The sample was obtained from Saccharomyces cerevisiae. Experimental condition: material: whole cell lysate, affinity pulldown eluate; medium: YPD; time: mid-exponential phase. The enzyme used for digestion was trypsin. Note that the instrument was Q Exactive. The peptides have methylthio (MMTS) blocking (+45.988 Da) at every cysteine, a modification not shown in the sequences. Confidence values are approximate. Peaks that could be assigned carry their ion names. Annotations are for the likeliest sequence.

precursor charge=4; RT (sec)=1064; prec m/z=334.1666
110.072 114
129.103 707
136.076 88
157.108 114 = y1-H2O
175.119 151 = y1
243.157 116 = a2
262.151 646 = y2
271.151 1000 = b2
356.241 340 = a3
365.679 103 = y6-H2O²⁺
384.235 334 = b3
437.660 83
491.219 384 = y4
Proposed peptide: RNLSDEKNDSR - 0.99
Calculated mass: 1332.6382 Da
Bond coverage: 5 of 10
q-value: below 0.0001
Precursor neutral mass: 1332.637 Da
Stretches of unproven order: R1-N2, S4-K7, N8-D9